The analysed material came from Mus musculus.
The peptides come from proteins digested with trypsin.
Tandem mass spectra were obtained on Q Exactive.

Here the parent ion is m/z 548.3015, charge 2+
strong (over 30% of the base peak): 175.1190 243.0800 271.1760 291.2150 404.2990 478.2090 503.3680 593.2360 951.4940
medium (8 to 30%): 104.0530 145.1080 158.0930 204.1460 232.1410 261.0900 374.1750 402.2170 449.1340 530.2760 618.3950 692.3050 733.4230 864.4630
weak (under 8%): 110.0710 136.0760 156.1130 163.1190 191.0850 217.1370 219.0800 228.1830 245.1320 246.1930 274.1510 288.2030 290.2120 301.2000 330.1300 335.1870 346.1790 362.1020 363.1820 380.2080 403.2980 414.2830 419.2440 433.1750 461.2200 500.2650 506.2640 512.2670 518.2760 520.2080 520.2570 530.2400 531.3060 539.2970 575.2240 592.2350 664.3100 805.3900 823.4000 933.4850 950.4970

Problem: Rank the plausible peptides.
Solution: [iTRAQ4plex]-SMDDVIK[iTRAQ4plex] 0.99

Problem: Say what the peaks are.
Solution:
| m/z | ion |
|---|---|
| 104.0530 | imm. M |
| 145.1080 | cleaved tag |
| 204.1460 | a1 |
| 232.1410 | b1 |
| 291.2150 | y1 |
| 330.1300 | DDV internal |
| 335.1870 | a2 |
| 362.1020 | MDD internal |
| 363.1820 | b2 |
| 404.2990 | y2 |
| 478.2090 | b3 |
| 503.3680 | y3 |
| 539.2970 | prec-H2O^2+ |
| 575.2240 | b4-H2O |
| 593.2360 | b4 |
| 618.3950 | y4 |
| 664.3100 | a5 |
| 692.3050 | b5 |
| 733.4230 | y5 |
| 805.3900 | b6 |
| 864.4630 | y6 |

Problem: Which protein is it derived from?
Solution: Aldehyde dehydrogenase, cytosolic 1 (Aldh1a7, O35945), residues 413 to 419.

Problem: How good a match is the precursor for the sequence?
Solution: Against the calculated m/z of 548.3015, the error is -0.1 ppm.

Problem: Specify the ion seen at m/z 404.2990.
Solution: m/z 404.2990 is due to y2, that is, the last 2 residues (IK), charge 1+.

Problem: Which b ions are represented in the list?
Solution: b1, b2, b3, b4, b5 and b6.